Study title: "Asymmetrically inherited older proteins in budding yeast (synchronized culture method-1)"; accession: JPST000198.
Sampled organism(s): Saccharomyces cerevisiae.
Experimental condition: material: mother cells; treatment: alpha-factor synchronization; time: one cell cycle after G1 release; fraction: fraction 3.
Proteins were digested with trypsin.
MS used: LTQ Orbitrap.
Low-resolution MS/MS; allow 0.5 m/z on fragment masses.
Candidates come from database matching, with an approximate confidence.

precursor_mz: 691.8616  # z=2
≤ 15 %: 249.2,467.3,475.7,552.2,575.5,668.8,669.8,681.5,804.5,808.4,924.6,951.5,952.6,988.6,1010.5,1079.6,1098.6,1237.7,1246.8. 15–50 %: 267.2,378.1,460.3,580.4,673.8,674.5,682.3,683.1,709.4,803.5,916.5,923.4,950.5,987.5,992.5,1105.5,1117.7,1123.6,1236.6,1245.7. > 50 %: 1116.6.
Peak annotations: y10 at 1116.6; y11 at 1245.7; b8 at 923.4; parent-H2O++ at 683.1; y9 at 987.5; y7 at 803.5; y4 at 460.3; b3-H2O at 378.1; y6 at 674.5; y8 at 916.5; b10 at 1123.6; b2 at 267.2; b5 at 580.4; b6 at 709.4; y10 M+1 at 1117.7; b11 at 1236.6; b9-H2O at 992.5; b10-H2O at 1105.5; y10-H2O at 1098.6; y5 at 575.5; b7 at 808.4; b2-H2O at 249.2; b4 at 467.3; b9 at 1010.5; y9 M+1 at 988.6; y11 M+1 at 1246.8; a6 at 681.5; a5 at 552.2; b11 M+1 at 1237.7; y7 M+1 at 804.5
Candidate sequences:
#1 HEEALEVDSLIK [99%]
PTMs: none
Theoretical neutral mass: 1381.7089 Da
Matched intensity: 84%
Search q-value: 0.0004
Source protein: A-factor-processing enzyme (STE23, Q06010)
Location: 745-756
Observed mass: 1381.709 Da
Residues whose order the peaks leave open: none